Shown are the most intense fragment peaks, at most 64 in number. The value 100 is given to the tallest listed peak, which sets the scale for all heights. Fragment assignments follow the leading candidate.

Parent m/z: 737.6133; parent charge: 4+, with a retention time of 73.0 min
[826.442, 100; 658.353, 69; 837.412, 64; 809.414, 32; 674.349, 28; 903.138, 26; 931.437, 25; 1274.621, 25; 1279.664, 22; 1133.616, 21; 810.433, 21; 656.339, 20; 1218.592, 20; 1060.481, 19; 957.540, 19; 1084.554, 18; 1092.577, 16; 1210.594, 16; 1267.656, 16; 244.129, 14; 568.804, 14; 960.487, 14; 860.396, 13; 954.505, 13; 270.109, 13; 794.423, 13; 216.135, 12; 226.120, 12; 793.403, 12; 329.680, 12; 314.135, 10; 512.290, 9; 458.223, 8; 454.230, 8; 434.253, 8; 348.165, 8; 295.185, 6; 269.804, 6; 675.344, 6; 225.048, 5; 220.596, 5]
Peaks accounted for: 658.35 (y6), 329.68 (y6++), 826.44 (y8 +PA), 954.51 (y9 +Q), 1279.66 (y12 +PVE), 458.22 (b5), 809.41 (y8-NH3), 270.11 (b3-H2O), 314.14 (int. PES), 454.23 (int. PVEQ)
Candidate: ASEVASFEQVDVSATFPVEQPAPESGLR (confidence 0.60); or something unlisted (confidence 0.40)
Measured neutral mass: 2946.424 Da

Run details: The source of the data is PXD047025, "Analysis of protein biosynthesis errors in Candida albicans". The sample derives from Candida albicans. Digestion: trypsin. Instrument for these spectra: Q Exactive.